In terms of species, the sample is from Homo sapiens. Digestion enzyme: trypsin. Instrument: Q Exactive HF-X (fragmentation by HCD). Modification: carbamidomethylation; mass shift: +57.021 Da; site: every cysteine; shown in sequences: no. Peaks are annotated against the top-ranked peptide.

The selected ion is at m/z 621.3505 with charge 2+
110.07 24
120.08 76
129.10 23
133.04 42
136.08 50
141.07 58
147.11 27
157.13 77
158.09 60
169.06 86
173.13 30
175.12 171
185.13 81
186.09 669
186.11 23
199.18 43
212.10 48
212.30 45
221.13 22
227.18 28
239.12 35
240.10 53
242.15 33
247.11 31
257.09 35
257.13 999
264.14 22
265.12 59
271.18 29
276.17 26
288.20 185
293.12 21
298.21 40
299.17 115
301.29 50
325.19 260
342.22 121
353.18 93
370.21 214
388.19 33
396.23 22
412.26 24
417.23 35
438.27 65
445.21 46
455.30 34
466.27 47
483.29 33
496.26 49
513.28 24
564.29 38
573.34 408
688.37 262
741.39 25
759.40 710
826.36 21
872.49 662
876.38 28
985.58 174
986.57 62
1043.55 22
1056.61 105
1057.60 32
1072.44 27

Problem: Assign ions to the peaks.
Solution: 175.12 y1+; 288.20 y2+; 573.34 y5+; 688.37 y6+; 759.40 y7+; 872.49 y8+; 985.58 y9+; 1056.61 y10+; 186.09 b2+; 257.13 b3+; 370.21 b4+; 483.29 b5+; 271.18 y2-NH3+; 741.39 y7-H2O+; 169.06 b2-NH3+; 239.12 b3-H2O+; 240.10 b3-NH3+; 353.18 b4-NH3+; 466.27 b5-NH3+; 158.09 a2+; 342.22 a4+; 455.30 a5+; 157.13 AL-CO internal; 185.13 AL internal; 199.18 LL-CO internal; 227.18 LL internal; 298.21 ALL internal; 299.17 NAL internal; 412.26 NALL internal

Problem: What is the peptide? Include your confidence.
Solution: ANALLAN(+0.98)GVELR (prob. 0.99)

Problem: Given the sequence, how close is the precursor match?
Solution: Against the calculated m/z of 621.3461, the error is +7.2 ppm.

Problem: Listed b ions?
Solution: b2, b3, b4 and b5.

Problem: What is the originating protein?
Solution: Tumor necrosis factor (TNF, P01375), residues 109 to 120.

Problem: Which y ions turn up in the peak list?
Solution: y1, y2, y5, y6, y7, y8, y9 and y10.